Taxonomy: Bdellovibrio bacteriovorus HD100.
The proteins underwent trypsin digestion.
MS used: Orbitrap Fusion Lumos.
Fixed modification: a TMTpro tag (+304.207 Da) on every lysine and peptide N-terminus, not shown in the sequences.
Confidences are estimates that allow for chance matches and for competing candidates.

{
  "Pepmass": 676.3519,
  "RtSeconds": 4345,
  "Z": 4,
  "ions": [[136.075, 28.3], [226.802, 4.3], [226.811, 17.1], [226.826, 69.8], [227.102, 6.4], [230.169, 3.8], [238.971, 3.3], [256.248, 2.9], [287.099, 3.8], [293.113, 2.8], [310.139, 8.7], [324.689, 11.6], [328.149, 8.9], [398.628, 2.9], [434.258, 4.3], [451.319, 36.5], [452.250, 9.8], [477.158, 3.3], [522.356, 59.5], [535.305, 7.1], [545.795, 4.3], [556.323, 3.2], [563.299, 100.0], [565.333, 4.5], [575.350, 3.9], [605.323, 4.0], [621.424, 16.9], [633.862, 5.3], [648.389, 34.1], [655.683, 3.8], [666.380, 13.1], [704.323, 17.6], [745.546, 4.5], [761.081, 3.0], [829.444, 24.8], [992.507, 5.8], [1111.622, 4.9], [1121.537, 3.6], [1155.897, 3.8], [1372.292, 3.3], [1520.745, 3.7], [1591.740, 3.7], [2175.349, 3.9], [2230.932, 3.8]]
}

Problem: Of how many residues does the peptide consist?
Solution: It has 18 residues.

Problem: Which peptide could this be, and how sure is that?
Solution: M[+15.9949]ITYYEDNGIAPETYVAK
Confidence in the match: very high
Also possible: none

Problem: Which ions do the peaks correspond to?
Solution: y_2 = 522.356 | y_1 = 451.319 | imm. Y = 136.075 | b_4 = 829.444 | y_3 = 621.424 | b_3 = 666.380 | b_1 = 452.250 | internal-PET = 328.149 | internal-PET-H2O = 310.139 | internal-PE = 227.102 | b_5 = 992.507 | y_7 = 1111.622 | b_2 = 565.333 | internal-DNG = 287.099 | b_6 = 1121.537 | y_7++ = 556.323 | internal-YE = 293.113

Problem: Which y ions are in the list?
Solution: y1, y2, y3 and y7.